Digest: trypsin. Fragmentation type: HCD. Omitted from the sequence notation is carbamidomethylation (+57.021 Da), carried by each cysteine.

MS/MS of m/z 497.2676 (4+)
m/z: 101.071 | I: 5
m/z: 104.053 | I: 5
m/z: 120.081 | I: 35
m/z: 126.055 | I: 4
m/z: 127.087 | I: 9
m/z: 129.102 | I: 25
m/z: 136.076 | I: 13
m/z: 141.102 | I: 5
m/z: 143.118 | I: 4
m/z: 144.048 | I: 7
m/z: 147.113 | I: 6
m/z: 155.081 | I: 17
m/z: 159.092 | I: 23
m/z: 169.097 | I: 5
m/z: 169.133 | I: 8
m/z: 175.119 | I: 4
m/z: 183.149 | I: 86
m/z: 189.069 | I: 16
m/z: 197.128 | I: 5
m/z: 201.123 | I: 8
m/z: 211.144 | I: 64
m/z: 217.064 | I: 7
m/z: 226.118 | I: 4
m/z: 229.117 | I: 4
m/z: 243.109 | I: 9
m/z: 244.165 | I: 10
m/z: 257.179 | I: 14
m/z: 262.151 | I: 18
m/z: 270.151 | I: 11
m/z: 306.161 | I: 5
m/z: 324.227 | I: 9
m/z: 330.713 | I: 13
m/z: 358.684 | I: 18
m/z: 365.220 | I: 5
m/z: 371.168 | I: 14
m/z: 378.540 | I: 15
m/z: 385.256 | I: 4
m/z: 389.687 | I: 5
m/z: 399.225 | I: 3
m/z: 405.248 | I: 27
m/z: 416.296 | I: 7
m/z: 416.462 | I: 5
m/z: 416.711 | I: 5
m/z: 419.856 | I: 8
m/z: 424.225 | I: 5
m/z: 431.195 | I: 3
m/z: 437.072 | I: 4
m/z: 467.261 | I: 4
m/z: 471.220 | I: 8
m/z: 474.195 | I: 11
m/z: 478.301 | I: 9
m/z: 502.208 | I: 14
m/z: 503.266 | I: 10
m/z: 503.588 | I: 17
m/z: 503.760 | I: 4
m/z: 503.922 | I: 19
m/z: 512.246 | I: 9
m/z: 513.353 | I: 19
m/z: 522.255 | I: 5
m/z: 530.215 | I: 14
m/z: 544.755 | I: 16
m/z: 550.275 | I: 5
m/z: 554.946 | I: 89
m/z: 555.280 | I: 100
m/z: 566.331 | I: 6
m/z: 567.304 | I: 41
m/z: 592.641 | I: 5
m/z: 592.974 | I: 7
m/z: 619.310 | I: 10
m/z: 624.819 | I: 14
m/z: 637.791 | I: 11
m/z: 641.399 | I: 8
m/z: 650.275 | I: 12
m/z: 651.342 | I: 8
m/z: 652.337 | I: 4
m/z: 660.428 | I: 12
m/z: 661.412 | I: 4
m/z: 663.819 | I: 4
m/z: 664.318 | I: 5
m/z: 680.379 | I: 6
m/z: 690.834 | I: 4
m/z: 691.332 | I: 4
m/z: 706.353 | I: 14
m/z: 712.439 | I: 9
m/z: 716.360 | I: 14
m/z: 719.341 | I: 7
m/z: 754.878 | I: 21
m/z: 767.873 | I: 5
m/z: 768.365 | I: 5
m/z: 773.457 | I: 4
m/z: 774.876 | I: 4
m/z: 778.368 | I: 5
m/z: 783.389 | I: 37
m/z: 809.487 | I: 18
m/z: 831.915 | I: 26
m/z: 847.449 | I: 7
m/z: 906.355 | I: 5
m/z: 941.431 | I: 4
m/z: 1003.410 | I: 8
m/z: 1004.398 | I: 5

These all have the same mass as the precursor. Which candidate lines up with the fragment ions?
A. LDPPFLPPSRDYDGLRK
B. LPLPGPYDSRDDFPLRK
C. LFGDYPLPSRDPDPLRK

Best fit: B
Tally of matched b and y ions: 5 for A, 19 for B and 4 for C.

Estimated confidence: high, 99%
Fragment matches:
| m/z | ion |
|---|---|
| 120.08 | imm(F) |
| 127.09 | internal PG-CO |
| 129.10 | y1-H2O |
| 136.08 | imm(Y) |
| 147.11 | y1 |
| 155.08 | internal PG |
| 183.15 | a2 |
| 211.14 | b2 |
| 257.18 | y4^2+ |
| 324.23 | b3 |
| 330.71 | y5^2+ |
| 365.22 | internal PLPG |
| 378.54 | y9^3+ |
| 416.30 | y3 |
| 416.46 | y14^4+ |
| 416.71 | y14^4+ isotope |
| 474.20 | internal DSRD |
| 478.30 | b5 |
| 503.59 | y12^3+ |
| 503.92 | y12^3+ isotope |
| 513.35 | y4 |
| 554.95 | y14^3+ |
| 555.28 | y14^3+ isotope |
| 567.30 | y9^2+ |
| 592.64 | y15^3+ |
| 592.97 | y15^3+ isotope |
| 624.82 | y10^2+ |
| 663.82 | b12^2+ |
| 664.32 | b12^2+ isotope |
| 706.35 | y11^2+ |
| 754.88 | y12^2+ |
| 774.88 | y13-NH3^2+ |
| 783.39 | y13^2+ |
| 831.92 | y14^2+ |